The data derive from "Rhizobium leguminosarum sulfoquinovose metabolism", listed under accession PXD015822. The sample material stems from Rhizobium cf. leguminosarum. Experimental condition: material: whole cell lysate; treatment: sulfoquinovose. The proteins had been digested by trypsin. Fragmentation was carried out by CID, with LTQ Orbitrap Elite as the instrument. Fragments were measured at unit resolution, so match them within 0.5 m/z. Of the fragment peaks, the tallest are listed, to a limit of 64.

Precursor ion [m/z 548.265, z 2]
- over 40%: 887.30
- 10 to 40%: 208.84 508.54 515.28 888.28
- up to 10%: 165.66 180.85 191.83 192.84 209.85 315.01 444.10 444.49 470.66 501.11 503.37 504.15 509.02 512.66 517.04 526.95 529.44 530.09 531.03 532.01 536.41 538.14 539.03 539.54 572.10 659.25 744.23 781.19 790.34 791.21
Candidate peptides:
- AHPMSAGEPAK, probability 0.99
PTMs: none | Theoretical neutral mass: 1094.5179 Da | Explained intensity: 66% | From protein: MFS transporter (GUK36_29275, A0A444IHC9) | Location: 7-17 | Order not shown by the fragments: P3-M4, S5-G7, P9-K11
Fragment assignments: a2 180.85, b2 208.84, y3 315.01, y4 444.10, y10++ 512.66, y7 659.25, b8 781.19, y9 887.30, y9 13C 888.28